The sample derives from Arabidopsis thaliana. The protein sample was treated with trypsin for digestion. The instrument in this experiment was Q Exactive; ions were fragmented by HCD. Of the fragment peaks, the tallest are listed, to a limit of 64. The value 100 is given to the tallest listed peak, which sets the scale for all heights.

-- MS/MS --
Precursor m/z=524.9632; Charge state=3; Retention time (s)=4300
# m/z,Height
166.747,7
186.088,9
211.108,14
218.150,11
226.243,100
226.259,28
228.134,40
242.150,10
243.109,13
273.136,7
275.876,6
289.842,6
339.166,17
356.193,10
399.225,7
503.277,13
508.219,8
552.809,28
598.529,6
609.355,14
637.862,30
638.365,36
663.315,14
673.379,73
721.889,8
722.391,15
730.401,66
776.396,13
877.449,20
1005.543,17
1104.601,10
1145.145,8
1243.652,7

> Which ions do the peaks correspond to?
y2 218.150, y5 503.277, y6 663.315, y7 776.396, y8 877.449, y9 1005.543, y10 1104.601, y10²⁺ 552.809, y11²⁺ 609.355, y12²⁺ 637.862, y13²⁺ 673.379, y14²⁺ 730.401, b2 228.134, b4 356.193, y14-NH3²⁺ 721.889, b2-NH3 211.108, b4-NH3 339.166, internal NA 186.088, internal AGI 242.150, internal NAG 243.109, y12²⁺+i 638.365

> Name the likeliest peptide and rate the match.
INAGIVKTLC[Carbamidomethyl]EGVAK
Confidence: 0.99

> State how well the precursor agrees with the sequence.
By calculation the m/z is 524.9641, which means an error of -1.7 ppm.

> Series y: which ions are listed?
y2, y5, y6, y7, y8, y9, y10, y11, y12, y13 and y14.

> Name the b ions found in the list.
b2 and b4.

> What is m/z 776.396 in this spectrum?
m/z 776.396 represents y7, namely the last 7 residues (LCEGVAK), charge 1+.